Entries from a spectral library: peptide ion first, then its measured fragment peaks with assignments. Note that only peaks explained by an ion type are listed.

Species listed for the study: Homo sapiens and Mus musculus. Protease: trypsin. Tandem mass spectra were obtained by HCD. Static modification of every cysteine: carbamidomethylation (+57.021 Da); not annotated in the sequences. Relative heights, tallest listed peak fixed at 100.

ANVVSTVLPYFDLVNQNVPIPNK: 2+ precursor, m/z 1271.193
120.081 10 (immonium F)
129.102 9 (y1-H2O)
136.076 9 (immonium Y)
186.088 37 (b2)
212.103 17 (internal PN)
261.155 8 (y2)
285.156 62 (b3)
313.186 7 (internal NVV)
340.198 8 (y3-H2O)
341.182 11 (y3-NH3)
356.229 8 (a4)
358.208 100 (y3)
384.224 42 (b4)
453.244 19 (b5-H2O)
456.220 10 (internal VNQN)
523.217 11 (internal PYFD)
554.292 25 (b6-H2O)
568.346 55 (y5)
572.302 13 (b6)
653.362 25 (b7-H2O)
654.353 14 (b7-NH3)
671.373 16 (b7)
735.371 13 (internal PYFDLV)
781.462 8 (y7)
784.458 10 (b8)
1023.562 15 (y9)
1235.712 9 (y11)
1757.924 57 (y15)
1871.012 16 (y16)
Certainty: confident

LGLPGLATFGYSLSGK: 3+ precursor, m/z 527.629
120.081 100 (immonium F)
127.087 4 (internal PG-CO)
129.102 19 (y1-H2O)
130.086 6 (y1-NH3)
136.076 26 (immonium Y)
143.118 6 (a2)
147.113 10 (y1)
155.082 28 (internal PG)
171.113 12 (b2)
173.092 3 (internal AT)
173.128 3 (internal SL-CO)
177.102 15 (internal FG-CO)
186.124 4 (y2-H2O)
201.123 5 (internal SL)
204.134 14 (y2)
205.097 4 (internal FG)
221.128 16 (internal TF-CO)
242.150 3 (internal GLA)
249.123 4 (internal TF)
268.165 26 (internal GLP)
273.157 3 (y3-H2O)
284.197 5 (b3)
290.114 4 (internal GYS-H2O)
291.166 31 (y3)
308.124 6 (internal GYS)
325.186 7 (internal GLPG)
339.202 13 (internal PGLA)
404.250 12 (y4)
410.276 8 (a5)
429.722 3 (y8^2)
438.271 16 (b5)
440.251 3 (internal PGLAT)
491.283 27 (y5)
523.360 8 (a6)
551.356 11 (b6)
594.400 5 (a7)
622.392 6 (b7)
640.337 12 (y13-H2O^2)
654.345 15 (y6)
705.430 6 (b8-H2O)
711.366 57 (y7)
723.442 3 (b8)
858.434 19 (y8)
959.484 9 (y9)
1012.511 5 (y10-H2O)
1182.614 3 (y12-H2O)
Certainty: confident